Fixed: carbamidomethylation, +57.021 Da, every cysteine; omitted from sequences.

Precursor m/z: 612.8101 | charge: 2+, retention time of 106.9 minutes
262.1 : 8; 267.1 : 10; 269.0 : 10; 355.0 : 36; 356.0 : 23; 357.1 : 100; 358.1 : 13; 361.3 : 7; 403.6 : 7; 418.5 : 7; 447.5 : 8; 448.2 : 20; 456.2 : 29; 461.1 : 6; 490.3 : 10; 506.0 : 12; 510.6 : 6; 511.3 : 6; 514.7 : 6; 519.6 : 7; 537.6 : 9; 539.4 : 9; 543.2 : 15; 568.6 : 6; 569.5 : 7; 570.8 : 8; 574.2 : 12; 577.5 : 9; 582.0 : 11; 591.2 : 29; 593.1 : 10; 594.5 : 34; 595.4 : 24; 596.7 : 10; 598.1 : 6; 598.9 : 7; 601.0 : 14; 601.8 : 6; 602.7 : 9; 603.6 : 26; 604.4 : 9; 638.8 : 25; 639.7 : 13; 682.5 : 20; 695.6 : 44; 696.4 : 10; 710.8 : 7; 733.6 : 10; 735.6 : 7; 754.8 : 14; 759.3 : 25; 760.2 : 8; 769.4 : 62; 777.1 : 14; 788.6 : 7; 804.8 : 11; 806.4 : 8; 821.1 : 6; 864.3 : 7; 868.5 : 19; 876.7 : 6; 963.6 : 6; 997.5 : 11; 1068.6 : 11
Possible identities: {"(carb)-IAEVSSFSVDK": 0.90}
Formula: C53H85N13O20
Calculated mass: 1223.6034 Da
Mass error: +1.8 ppm
Matched intensity: 41%
Backbone bonds with an ion: 8 of 10
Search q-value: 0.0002
Source protein: NADH dehydrogenase-like protein YjlD (yjlD, P80861)
Location: 77-87
Taxon: Bacillus subtilis
Residues the ladder does not order: S6-F7, D10-K11
Assignments: {"b3": 357.1, "y7": 769.4, "b4": 456.2, "precursor-H2O 2+": 603.6, "b7-H2O": 759.3, "y4": 448.2, "y6": 682.5, "y8": 868.5, "b5": 543.2, "b3 isotope": 358.1, "y9": 997.5, "y10": 1068.6, "y2": 262.1, "b7-H2O isotope": 760.2, "y3": 361.3, "b8": 864.3, "b9": 963.6}

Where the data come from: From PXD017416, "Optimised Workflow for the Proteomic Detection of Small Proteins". The sample originates from Bacillus subtilis subsp. subtilis str. 168. The sample: strain: 168 trp+; material: cells; extract: Lys-C digest; method: LTQ Orbitrap Elite, CID. Acquired with CID fragmentation. MS2 resolution: low (0.5 m/z tolerance).